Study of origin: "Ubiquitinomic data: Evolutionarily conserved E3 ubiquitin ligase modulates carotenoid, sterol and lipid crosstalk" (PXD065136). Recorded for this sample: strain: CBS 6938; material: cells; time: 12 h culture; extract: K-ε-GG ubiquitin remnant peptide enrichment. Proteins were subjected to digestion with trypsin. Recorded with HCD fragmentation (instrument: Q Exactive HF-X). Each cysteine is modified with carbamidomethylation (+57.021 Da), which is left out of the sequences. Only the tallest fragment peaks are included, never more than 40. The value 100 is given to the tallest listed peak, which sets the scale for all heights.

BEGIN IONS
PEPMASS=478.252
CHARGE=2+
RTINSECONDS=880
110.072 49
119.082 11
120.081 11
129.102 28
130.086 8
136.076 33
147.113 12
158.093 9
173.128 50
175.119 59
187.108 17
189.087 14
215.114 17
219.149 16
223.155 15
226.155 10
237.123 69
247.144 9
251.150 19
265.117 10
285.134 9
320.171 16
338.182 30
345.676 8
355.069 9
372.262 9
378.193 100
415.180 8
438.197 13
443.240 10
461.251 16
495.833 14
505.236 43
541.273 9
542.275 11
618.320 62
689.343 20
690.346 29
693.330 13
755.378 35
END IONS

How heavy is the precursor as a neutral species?
954.489 Da = 2 × (m/z − 1.00728).

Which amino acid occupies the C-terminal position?
Arginine (R).

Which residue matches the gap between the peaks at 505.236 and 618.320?
That is a gap of 113.084, so it matches leucine or isoleucine (L/I) (residue mass 113.084).

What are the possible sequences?
- SIHLQSDR (98%)

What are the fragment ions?
110.07 = imm H, 158.09 = y1-17, 173.13 = a2, 175.12 = y1, 223.16 = internal-IH-28, 251.15 = internal-IH, 320.17 = b3-18, 338.18 = b3, 378.19 = y6^2, 505.24 = y4, 618.32 = y5, 755.38 = y6

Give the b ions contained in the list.
b3.

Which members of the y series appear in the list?
y1, y4, y5 and y6.